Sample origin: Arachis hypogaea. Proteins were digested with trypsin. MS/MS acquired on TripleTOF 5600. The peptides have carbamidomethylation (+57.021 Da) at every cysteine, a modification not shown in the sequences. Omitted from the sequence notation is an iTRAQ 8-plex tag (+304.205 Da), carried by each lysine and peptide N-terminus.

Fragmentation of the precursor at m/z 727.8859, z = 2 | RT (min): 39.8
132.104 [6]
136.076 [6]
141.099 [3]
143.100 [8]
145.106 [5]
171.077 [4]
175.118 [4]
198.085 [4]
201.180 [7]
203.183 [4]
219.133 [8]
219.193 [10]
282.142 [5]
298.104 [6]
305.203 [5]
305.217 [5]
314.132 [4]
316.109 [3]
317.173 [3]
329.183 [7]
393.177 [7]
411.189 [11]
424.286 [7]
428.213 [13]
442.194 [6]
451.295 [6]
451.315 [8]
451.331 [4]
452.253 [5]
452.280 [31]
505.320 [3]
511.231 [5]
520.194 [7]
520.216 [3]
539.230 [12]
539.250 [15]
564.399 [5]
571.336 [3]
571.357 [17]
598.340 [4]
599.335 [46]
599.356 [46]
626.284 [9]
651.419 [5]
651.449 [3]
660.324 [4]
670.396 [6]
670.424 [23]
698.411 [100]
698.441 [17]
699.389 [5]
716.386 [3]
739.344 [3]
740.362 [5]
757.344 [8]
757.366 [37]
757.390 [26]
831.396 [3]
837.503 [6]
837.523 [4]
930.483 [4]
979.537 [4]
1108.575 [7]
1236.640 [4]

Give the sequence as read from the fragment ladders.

Precursor m/z = 727.8859, charge = 2+, neutral mass = 1453.757 Da.

y ladder from the C-terminus, baseline water + proton = 19.018:
y1 132.104: +113.086 = L/I
y2 219.133: +87.029 = S
y(n) 660.324: +441.191 = a stretch that the mass alone does not identify
y(n) 757.366: +97.042 = P
What remains between the final y ion and the whole peptide (MH+)? 697.40 = a stretch that the mass alone does not identify

b-ion ladder, read starting at the N-terminus, from a single proton (1.007):
b1 452.280: +451.273 = F with the terminal +304.21
b2 599.356: +147.076 = F
b3 698.411: +99.055 = V
b(n) 979.537: +281.126 = a stretch that the mass alone does not identify
b(n) 1108.575: +129.038 = E
b(n) 1236.640: +128.065 = Q
Remainder from the last b ion to MH+ minus water: 200.11 = possibly L/I + S, or T + V

The complement of y 660.324 lies 184.09 from b 979.537: possibly P + S

Reading, N- to C-terminus: FFVP[184.09]EQSL (unresolved stretches are given as masses). I and L are not distinguished.

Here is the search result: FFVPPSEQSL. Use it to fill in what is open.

- PS: calculated 184.085, observed 184.09
The whole peptide comes to 1453.776 Da, against 1453.757 measured.

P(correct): 99%
Fragment matches: 132.104: y1; 219.133: y2; 660.324: y6; 757.366: y7; 452.280: b1; 599.356: b2; 698.411: b3; 979.537: b6; 1108.575: b7; 1236.640: b8; 329.183: y3-H2O; 739.344: y7-H2O; 424.286: a1; 571.357: a2; 670.424: a3; 282.142: internal PPS; 314.132: internal PSE; 442.194: internal PSEQ